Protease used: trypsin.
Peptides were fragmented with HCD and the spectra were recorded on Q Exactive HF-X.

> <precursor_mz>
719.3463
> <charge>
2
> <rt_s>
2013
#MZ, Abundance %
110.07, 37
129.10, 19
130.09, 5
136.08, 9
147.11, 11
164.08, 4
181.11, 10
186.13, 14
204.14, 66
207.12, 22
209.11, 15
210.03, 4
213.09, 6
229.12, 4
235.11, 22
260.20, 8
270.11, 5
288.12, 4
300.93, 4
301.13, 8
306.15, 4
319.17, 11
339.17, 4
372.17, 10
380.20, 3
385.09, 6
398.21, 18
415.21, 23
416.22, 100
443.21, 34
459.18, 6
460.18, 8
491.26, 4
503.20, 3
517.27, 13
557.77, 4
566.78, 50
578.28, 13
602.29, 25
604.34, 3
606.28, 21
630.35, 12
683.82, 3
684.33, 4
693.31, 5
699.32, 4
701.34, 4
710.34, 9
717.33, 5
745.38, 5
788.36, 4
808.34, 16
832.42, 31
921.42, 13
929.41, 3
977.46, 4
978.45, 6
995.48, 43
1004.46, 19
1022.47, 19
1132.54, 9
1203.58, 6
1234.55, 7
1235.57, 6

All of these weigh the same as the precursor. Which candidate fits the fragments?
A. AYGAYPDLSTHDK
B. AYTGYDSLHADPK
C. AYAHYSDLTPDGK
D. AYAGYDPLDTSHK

C
Ion types: b and y; matched: 5 for A, 5 for B, 23 for C and 8 for D.

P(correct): 0.99
Peak identities: 147.11 (y1 +K), 204.14 (y2 +G), 319.17 (y3 +D), 416.22 (y4 +P), 517.27 (y5 +T), 630.35 (y6 +L), 745.38 (y7 +D), 832.42 (y8 +S), 995.48 (y9 +Y), 1132.54 (y10 +H), 566.78 (y10^2), 1203.58 (y11 +A), 602.29 (y11^2), 683.82 (y12^2 +Y), 235.11 (b2 +AY), 306.15 (b3 +A), 443.21 (b4 +H), 606.28 (b5 +Y), 693.31 (b6 +S), 808.34 (b7 +D), 921.42 (b8 +L), 1022.47 (b9 +T), 1234.55 (b11 +PD), 129.10 (y1-H2O), 130.09 (y1-NH3), 186.13 (y2-H2O), 398.21 (y4-H2O), 977.46 (y9-H2O), 978.45 (y9-NH3), 557.77 (y10-H2O^2), 1004.46 (b9-H2O), 207.12 (a2), 415.21 (a4), 578.28 (a5), 710.34 (prec-H2O^2), 181.11 (internal-AH-CO), 209.11 (internal-AH), 213.09 (internal-PD), 229.12 (internal-DL), 270.11 (internal-PDG), 372.17 (internal-YAH), 503.20 (internal-HYSD), 110.07 (Imm-H), 136.08 (Imm-Y), 684.33 (y12^2 M+1)